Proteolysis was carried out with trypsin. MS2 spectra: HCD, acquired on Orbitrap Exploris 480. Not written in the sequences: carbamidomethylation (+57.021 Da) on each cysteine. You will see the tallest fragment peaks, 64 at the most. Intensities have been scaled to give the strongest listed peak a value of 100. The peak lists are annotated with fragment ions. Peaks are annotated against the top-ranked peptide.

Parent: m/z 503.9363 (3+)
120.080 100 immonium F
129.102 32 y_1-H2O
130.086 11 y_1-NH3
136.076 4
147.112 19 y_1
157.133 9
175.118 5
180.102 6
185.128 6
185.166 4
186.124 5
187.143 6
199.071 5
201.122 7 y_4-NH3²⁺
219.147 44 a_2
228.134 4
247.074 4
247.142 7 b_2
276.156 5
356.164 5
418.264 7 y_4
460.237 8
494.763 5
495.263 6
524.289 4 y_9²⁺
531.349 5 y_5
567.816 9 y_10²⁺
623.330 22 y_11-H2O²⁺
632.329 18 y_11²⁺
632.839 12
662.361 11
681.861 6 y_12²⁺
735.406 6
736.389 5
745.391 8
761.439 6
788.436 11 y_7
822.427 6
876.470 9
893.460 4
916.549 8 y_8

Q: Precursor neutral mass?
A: 1508.787 Da, from (m/z − 1.00728) × 3.

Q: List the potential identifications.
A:
1. FVESMKEQIGTLK (0.99)

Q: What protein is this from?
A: SRP54-type proteins GTP-binding domain-containing protein (CELE_F38A1.8, G4RYA5), residues 274 to 286.

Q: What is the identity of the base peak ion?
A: Peak at m/z 120.080, assigned immonium F: the immonium ion of phenylalanine.

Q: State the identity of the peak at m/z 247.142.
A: The signal at m/z 247.142 is annotated b_2: the first 2 residues (FV), charge 1+.